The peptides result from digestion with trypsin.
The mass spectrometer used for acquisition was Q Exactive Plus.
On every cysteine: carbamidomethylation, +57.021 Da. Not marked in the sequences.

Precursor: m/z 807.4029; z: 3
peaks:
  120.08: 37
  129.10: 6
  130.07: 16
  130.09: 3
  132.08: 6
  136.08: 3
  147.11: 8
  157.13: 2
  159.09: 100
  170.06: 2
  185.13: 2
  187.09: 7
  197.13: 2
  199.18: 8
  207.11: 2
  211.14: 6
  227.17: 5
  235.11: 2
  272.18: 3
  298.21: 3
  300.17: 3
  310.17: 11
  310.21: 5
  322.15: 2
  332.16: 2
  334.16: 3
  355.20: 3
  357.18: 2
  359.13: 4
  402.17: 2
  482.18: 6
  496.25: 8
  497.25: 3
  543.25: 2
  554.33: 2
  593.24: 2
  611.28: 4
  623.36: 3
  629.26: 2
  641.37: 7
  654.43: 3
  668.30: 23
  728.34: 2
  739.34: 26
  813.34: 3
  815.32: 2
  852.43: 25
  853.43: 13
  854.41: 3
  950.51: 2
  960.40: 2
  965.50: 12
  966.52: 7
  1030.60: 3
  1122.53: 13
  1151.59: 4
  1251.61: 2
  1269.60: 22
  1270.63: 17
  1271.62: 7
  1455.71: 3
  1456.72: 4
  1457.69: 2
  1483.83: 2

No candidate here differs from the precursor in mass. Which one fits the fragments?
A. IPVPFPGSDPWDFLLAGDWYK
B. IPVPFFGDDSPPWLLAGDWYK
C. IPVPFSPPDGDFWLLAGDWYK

Candidate C: IPVPFSPPDGDFWLLAGDWYK. Ion matches (b and y): 12 for A, 14 for B and 17 for C.

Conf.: 99%
Peak identities: 120.08 = immonium F; 129.10 = y1-H2O; 130.09 = y1-NH3; 136.08 = immonium Y; 147.11 = y1; 157.13 = int. LA-CO; 159.09 = immonium W; 185.13 = int. LA; 197.13 = int. PV; 199.18 = int. LL-CO; 207.11 = int. FS-CO; 211.14 = b2; 227.17 = int. LL; 235.11 = int. FS; 272.18 = int. WL-CO; 298.21 = int. LLA; 300.17 = int. WL; 310.17 = y2; 310.21 = b3; 332.16 = int. PFS; 334.16 = int. FW; 357.18 = int. LAGD; 359.13 = int. GDW; 482.18 = int. PPDGD; 496.25 = y3; 554.33 = b5; 611.28 = y4; 623.36 = b6-H2O; 629.26 = int. PPDGDF; 641.37 = b6; 668.30 = y5; 739.34 = y6; 852.43 = y7; 950.51 = b9; 965.50 = y8; 1122.53 = b11; 1151.59 = y9; 1251.61 = b12-H2O; 1269.60 = b12; 1455.71 = b13; 1456.72 = b13 13C